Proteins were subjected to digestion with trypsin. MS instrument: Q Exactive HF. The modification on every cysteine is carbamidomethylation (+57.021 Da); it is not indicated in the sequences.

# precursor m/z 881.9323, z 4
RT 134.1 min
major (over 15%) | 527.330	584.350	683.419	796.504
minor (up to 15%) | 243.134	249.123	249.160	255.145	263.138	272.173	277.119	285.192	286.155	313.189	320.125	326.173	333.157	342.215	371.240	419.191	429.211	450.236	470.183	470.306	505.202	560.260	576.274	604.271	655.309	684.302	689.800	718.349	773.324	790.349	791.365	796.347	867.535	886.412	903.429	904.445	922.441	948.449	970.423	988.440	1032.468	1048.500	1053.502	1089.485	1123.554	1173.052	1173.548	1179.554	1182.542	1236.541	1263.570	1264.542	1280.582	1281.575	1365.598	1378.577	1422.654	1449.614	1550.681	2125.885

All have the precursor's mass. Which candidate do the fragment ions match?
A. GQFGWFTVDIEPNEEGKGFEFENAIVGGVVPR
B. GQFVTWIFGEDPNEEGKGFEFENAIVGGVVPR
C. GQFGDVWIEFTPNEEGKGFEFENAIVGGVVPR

The answer is C. b and y ions that find a matching peak: 11 for A, 11 for B and 17 for C.

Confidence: 0.99
Assignments:
ion	m/z
int(IE)	243.134
int(FT)	249.123
y2-NH3	255.145
y2	272.173
int(EF)	277.119
int(VW)	286.155
int(VGGV)	313.189
int(FGD)	320.125
b3	333.157
y7^2	342.215
y3	371.240
int(FGDV)	419.191
int(WIE)	429.211
y4	470.306
b5	505.202
y5	527.330
a6	576.274
y6	584.350
b6	604.271
y7	683.419
b7-NH3	773.324
b7	790.349
y8	796.504
y9	867.535
b8-NH3	886.412
b8	903.429
b9	1032.468
b10	1179.554
b11-NH3	1263.570
b11	1280.582
b11 isotope	1281.575